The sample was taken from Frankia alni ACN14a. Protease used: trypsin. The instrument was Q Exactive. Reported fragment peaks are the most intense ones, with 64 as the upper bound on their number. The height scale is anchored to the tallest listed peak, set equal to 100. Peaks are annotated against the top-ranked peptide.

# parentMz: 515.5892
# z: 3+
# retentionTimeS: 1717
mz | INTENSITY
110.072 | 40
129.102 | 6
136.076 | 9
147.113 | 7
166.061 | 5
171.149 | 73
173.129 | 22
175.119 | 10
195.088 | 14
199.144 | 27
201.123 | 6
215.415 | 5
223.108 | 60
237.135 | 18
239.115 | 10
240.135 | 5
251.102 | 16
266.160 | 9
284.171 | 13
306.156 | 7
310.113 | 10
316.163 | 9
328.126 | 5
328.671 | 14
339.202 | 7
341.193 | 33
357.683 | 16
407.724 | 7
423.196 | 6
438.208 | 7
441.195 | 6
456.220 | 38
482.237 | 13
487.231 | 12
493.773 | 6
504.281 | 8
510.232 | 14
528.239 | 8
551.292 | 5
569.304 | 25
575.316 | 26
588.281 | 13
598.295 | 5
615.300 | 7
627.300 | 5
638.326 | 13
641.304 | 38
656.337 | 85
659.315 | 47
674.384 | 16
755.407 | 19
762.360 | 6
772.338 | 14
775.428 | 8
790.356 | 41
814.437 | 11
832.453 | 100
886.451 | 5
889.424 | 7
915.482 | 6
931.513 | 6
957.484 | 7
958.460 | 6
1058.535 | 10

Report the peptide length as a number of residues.
The peptide has 14 residues.

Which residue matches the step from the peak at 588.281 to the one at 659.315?
The residue matching the gap of 71.034 is alanine (A), residue mass 71.037.

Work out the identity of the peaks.
y1 +K = 147.113, y2 +H = 284.171, y3 +G = 341.193, y4 +D = 456.220, y5 +L = 569.304, y6 +S = 656.337, y6^2 = 328.671, y7 +V = 755.407, y8 +M = 886.451, y9 +A = 957.484, y10 +T = 1058.535, y11^2 +H = 598.295, b2 +SY = 251.102, b4 +VH = 487.231, b5 +T = 588.281, b6 +A = 659.315, b7 +M = 790.356, b8 +V = 889.424, y1-H2O = 129.102, y2-H2O = 266.160, y4-H2O = 438.208, y5-H2O = 551.292, y6-H2O = 638.326, b6-H2O = 641.304, b7-H2O = 772.338, a2 = 223.108, a7 = 762.360, int(SL-CO) = 173.129, int(GH) = 195.088, int(SL) = 201.123, int(VH) = 237.135, int(HT) = 239.115, int(DGH) = 310.113, int(LDGH) = 423.196, immonium H = 110.072, immonium Y = 136.076

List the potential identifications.
SYVHTAMVSLDGHK - secure

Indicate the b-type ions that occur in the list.
b2, b4, b5, b6, b7 and b8.

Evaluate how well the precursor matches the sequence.
The calculated m/z comes out at 515.5890, for an error of +0.3 ppm.

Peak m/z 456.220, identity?
m/z 456.220 is y4: the last 4 residues (DGHK), charge 1+.